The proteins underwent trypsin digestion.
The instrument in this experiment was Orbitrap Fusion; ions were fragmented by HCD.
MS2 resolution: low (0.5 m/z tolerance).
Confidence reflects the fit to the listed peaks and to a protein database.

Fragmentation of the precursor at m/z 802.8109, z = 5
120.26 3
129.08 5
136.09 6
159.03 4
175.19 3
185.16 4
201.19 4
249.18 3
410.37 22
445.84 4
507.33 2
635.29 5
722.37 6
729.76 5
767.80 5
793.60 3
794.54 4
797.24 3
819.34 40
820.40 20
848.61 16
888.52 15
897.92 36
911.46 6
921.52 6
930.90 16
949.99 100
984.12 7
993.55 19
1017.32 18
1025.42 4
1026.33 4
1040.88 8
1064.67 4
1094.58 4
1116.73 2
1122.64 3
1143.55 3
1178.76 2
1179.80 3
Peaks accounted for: y1 +R (175.19) | y5 (507.33) | y7 +GA (635.29) | y8 +S (722.37) | y9 +P (819.34) | y9++ (410.37) | y10++ +A (445.84) | b17++ (911.46) | b24+++ (848.61) | b25+++ +F (897.92) | b26+++ +V (930.90) | b27+++ +G (949.99) | b28+++ +M (993.55) | immonium F (120.26) | y9 M+1 (820.40)
Candidate sequences:
1. IIGREIIDSRGNPTVEAEVHLEGGFVGMAAAPSGASTGSR at M+1	low
Observed mass: 4009.018 Da (M+1 peak)